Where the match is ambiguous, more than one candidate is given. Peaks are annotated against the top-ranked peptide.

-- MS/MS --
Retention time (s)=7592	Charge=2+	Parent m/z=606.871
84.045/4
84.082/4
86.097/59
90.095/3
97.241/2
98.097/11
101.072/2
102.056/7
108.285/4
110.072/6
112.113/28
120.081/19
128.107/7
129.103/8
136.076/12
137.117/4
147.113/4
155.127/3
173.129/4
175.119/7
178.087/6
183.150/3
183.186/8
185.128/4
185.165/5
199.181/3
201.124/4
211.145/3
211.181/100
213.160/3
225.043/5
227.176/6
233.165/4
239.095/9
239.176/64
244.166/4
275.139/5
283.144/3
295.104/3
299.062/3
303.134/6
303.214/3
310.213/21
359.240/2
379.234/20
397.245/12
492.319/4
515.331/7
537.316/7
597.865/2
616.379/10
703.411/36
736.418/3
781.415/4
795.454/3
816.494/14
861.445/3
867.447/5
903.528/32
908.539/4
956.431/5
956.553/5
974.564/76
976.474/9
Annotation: 175.119: y1+ +R | 359.240: y3+ +IA | 515.331: y5+ +GV | 616.379: y6+ +T | 703.411: y7+ +S | 816.494: y8+ +L | 903.528: y9+ +S | 974.564: y10+ +A | 239.176: b2+ +[Delta:H(2)C(2)]-VL | 310.213: b3+ +A | 397.245: b4+ +S | 956.553: y10-H2O+ | 379.234: b4-H2O+ | 492.319: b5-H2O+ | 98.097: a1+ | 211.181: a2+ | 597.865: parent-H2O++ | 173.129: int SL-CO | 185.128: int LA | 185.165: int VI-CO | 201.124: int SL | 213.160: int VI | 86.097: L/I immonium
Proposed sequence: [Delta:H(2)C(2)]-VLASLSTGVIAR (0.75)
Observed mass: 1211.727 Da

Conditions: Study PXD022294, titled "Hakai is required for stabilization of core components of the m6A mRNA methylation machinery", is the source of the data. organism=Drosophila melanogaster. Experimental condition: strain: S2R+; material: cells; silac mix: Hakai knockdown (heavy) vs lacZ control knockdown (light), forward. Enzyme: trypsin. Fragment spectra were generated by HCD and measured on Q Exactive Plus.